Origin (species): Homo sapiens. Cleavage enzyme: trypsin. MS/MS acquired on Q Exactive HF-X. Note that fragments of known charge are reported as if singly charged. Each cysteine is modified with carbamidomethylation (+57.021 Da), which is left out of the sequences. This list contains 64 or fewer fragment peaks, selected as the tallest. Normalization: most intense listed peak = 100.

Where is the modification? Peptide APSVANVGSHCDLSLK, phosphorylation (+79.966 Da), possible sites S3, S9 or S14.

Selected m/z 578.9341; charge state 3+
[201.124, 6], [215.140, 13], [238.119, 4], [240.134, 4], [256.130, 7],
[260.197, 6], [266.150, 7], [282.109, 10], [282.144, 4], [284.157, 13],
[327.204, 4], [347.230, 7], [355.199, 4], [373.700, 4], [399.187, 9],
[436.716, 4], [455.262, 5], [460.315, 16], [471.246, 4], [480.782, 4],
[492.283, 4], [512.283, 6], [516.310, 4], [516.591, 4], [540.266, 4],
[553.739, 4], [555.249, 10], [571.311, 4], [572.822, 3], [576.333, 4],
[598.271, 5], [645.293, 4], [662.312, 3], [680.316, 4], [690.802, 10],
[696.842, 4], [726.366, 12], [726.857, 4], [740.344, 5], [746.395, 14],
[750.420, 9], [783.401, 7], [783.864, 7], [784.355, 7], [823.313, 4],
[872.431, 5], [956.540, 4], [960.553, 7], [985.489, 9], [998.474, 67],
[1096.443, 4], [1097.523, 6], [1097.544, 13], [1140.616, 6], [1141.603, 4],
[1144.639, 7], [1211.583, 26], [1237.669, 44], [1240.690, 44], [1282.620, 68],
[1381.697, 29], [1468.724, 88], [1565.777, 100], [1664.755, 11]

So it is S9: APSVANVGS(ph)HCDLSLK. There is a fit between y3 at 347.230, y4 at 460.315 and y7 at 872.431 and S9, and none between y3 at 347.230, y4 at 460.315 and y7 at 872.431 and S14. A modification at S9 accounts for b3 at 256.130, y10^2 at 598.271 and y12^2 at 690.802, whereas one at S3 does not.

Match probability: 99%
Interpreted peaks: 201.12 -> internal LS, 238.12 -> b3-18, 256.13 -> b3, 260.20 -> y2, 327.20 -> a4, 347.23 -> y3, 355.20 -> b4, 436.72 -> y7^2, 460.32 -> y4, 598.27 -> y10^2, 690.80 -> y12^2, 740.34 -> y13^2, 783.40 -> y15-98^2, 783.86 -> y14^2, 872.43 -> y7, 998.47 -> y9-98, 1096.44 -> y9, 1097.54 -> y10-98, 1211.58 -> y11-98, 1282.62 -> y12-98, 1381.70 -> y13-98, 1468.72 -> y14-98, 1565.78 -> y15-98